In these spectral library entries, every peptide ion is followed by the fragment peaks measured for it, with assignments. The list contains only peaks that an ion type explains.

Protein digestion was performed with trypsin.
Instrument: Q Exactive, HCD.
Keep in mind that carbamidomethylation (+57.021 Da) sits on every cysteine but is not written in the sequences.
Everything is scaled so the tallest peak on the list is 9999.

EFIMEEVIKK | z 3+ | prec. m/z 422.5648
102.055 : 2738 <a1>
104.053 : 7841 <immonium M>
120.081 : 9999 <immonium F>
129.102 : 8337 <y1-H2O>
130.086 : 1673 <y1-NH3>
147.112 : 3856 <y1>
201.123 : 879 <int(EV-CO)>
217.136 : 5028 <int(IM-CO)>
229.118 : 930 <int(EV)>
233.095 : 4078 <int(ME-CO)>
242.186 : 2108 <int(IK)>
245.131 : 1099 <int(IM)>
249.123 : 3997 <a2>
257.197 : 1113 <y2-H2O>
259.092 : 1386 <int(EE)>
259.107 : 1566 <b2-H2O>
261.090 : 3357 <int(ME)>
275.207 : 3966 <y2>
277.118 : 983 <b2>
299.699 : 929 <y5-H2O^2>
340.150 : 464 <int(EEV-H2O)>
358.160 : 1791 <int(EEV)>
364.220 : 2977 <y6-H2O^2>
372.191 : 908 <b3-H2O>
373.225 : 745 <y6^2>
388.290 : 2181 <y3>
390.132 : 1687 <int(MEE)>
438.745 : 4909 <y7^2>
487.359 : 2128 <y4>
489.201 : 1127 <int(MEEV)>
495.287 : 622 <y8^2>
598.391 : 696 <y5-H2O>
616.402 : 3512 <y5>
727.434 : 851 <y6-H2O>
745.443 : 5523 <y6>
876.483 : 2679 <y7>
Est. probability: 0.99

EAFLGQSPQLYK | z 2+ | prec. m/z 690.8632
101.071 : 612 <immonium Q>
102.055 : 684 <a1>
120.081 : 9999 <immonium F>
129.102 : 1233 <y1-H2O>
130.086 : 690 <y1-NH3>
136.076 : 2494 <immonium Y>
147.113 : 1365 <y1>
171.113 : 267 <int(LG)>
173.092 : 1944 <a2>
183.076 : 1128 <b2-H2O>
186.087 : 320 <int(GQ)>
191.118 : 252 <int(AF-CO)>
201.087 : 5405 <b2>
219.113 : 379 <int(AF)>
226.118 : 1072 <int(PQ)>
233.165 : 1616 <int(FL-CO)>
249.160 : 1439 <int(LY-CO)>
261.160 : 661 <int(FL)>
273.119 : 272 <int(GQS)>
277.155 : 523 <int(LY)>
299.171 : 205 <int(LGQ)>
310.176 : 1060 <y2>
313.150 : 334 <int(QSP)>
330.145 : 922 <b3-H2O>
339.202 : 851 <int(PQL)>
348.155 : 2261 <b3>
423.259 : 637 <y3>
426.234 : 407 <int(SPQL)>
443.230 : 220 <b4-H2O>
502.266 : 210 <int(PQLY)>
648.371 : 2121 <y5>
735.403 : 1562 <y6>
846.435 : 382 <y7-NH3>
863.461 : 435 <y7>
903.459 : 520 <y8-NH3>
920.483 : 4680 <y8>
1033.568 : 1379 <y9>
1180.632 : 276 <y10>
Est. probability: 0.99

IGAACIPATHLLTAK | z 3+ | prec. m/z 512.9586
110.072 : 2778 <immonium H>
129.102 : 4353 <y1-H2O>
130.086 : 1354 <y1-NH3>
133.043 : 2988 <immonium C(cam)>
143.118 : 1742 <a2>
147.113 : 1813 <y1>
171.113 : 6425 <b2>
200.103 : 2230 <int(GAA)>
242.150 : 2514 <b3>
303.112 : 2003 <int(AAC)>
319.197 : 688 <y3>
360.133 : 2165 <int(GAAC)>
432.282 : 718 <y4>
476.285 : 3589 <y9^2>
520.288 : 1429 <int(PATHL)>
633.372 : 1485 <int(PATHLL)>
682.425 : 774 <y6>
783.474 : 967 <y7>
933.549 : 922 <y9-H2O>
951.562 : 9999 <y9>
1064.646 : 765 <y10>
Est. probability: 0.99

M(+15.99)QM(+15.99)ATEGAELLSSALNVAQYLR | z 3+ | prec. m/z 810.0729
173.128 : 2004 <int(LS-CO)>
175.119 : 5834 <y1>
199.180 : 1172 <int(LL-CO)>
201.087 : 977 <int(AE)>
201.123 : 2788 <int(LS)>
215.139 : 775 <int(EL-CO)>
227.175 : 940 <int(LL)>
228.134 : 1489 <int(LN)>
243.134 : 685 <int(EL)>
258.108 : 1210 <int(EGA)>
276.101 : 1384 <b2>
288.203 : 1632 <y2>
359.138 : 647 <b3-CH4SO>
423.136 : 1243 <b3>
451.266 : 2607 <y3>
494.173 : 1389 <b4>
577.211 : 728 <b5-H2O>
579.325 : 3254 <y4>
595.221 : 1097 <b5>
650.362 : 7631 <y5>
706.255 : 842 <b6-H2O>
724.264 : 1777 <b6>
749.430 : 2605 <y6>
781.285 : 2403 <b7>
834.310 : 889 <b8-H2O>
852.322 : 2705 <b8>
863.473 : 7948 <y7>
917.365 : 735 <b9-CH4SO>
963.355 : 1543 <b9-H2O>
976.558 : 7553 <y8>
981.365 : 9999 <b9>
1047.596 : 3689 <y9>
1076.439 : 989 <b10-H2O>
1094.449 : 3525 <b10>
1134.627 : 4165 <y10>
1204.639 : 1008 <y11-NH3>
1221.658 : 8612 <y11>
1334.742 : 1987 <y12>
Est. probability: 0.99

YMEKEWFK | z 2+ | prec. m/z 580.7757
84.045 : 623 <immonium E-H2O>
84.081 : 3752 <immonium K-NH3>
102.055 : 623 <immonium E>
104.053 : 1699 <immonium M>
120.081 : 2106 <immonium F>
129.102 : 4436 <y1-H2O>
130.086 : 2221 <y1-NH3>
136.075 : 9999 <immonium Y>
147.113 : 3142 <y1>
159.091 : 491 <immonium W>
267.116 : 5117 <a2>
294.181 : 1167 <y2>
295.110 : 974 <b2>
480.260 : 1134 <y3>
499.243 : 920 <y7^2>
591.292 : 505 <y4-H2O>
609.299 : 398 <y4>
681.289 : 405 <b5>
737.395 : 1014 <y5>
866.439 : 1966 <y6>
997.478 : 997 <y7>
Est. probability: 0.99

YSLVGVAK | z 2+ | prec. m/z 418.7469
72.081 : 1745 <immonium V>
84.081 : 489 <immonium K-NH3>
86.097 : 5366 <immonium L/I>
129.102 : 1099 <y1-H2O>
130.086 : 453 <y1-NH3>
136.076 : 9999 <immonium Y>
147.113 : 990 <y1>
157.097 : 188 <int(VG)>
185.165 : 276 <int(LV-CO)>
200.139 : 223 <y2-H2O>
201.123 : 554 <y2-NH3>
213.159 : 261 <int(LV)>
218.150 : 1166 <y2>
223.107 : 1854 <a2>
233.092 : 277 <b2-H2O>
251.102 : 615 <b2>
256.165 : 222 <int(VGV)>
270.180 : 265 <int(LVG)>
317.217 : 152 <y3>
327.202 : 197 <int(VGVA)>
346.176 : 222 <b3-H2O>
357.212 : 339 <y4-NH3>
369.249 : 132 <int(LVGV)>
374.239 : 1158 <y4>
456.281 : 143 <y5-NH3>
473.308 : 738 <y5>
586.391 : 666 <y6>
673.423 : 877 <y7>
Est. probability: 0.99